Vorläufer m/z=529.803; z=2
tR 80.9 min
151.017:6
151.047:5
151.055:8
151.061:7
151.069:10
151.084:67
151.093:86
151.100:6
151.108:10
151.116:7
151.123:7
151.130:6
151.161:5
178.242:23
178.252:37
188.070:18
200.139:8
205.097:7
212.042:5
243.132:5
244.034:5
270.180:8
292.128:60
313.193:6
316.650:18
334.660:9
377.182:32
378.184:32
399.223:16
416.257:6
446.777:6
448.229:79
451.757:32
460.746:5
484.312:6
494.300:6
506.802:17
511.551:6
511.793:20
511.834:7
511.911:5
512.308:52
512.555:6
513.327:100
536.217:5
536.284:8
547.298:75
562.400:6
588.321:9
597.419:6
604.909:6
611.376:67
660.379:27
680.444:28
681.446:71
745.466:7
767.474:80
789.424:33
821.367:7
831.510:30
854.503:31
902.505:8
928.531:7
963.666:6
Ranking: {"GVLELVRSW": 0.99}
Molecular formula: C49H79N13O13; Monoisotopic mass: 1057.5920 Da; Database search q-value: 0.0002
Labelled peaks:
y1 205.097
internal LE 243.132
b3 270.180
y2 292.128
b4 399.223
y3 448.229
y7^2 451.757
a5 484.312
b5-H2O 494.300
b5 512.308
y4 547.298
b6 611.376
y5 660.379
b7 767.474
y6 789.424
b8 854.503
y7 902.505

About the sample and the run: The sample comes from Homo sapiens. Recorded for this sample: material: CD34-enriched hematopoietic progenitor cells from mobilized blood; clinical group: benign (no hematological malignancy); extract: HLA class I peptides (W6/32 immunoaffinity); method: nano-LC-MS/MS, Orbitrap Fusion Lumos, CID, positive. There was no protease digestion in this experiment. Tandem mass spectra were obtained by CID.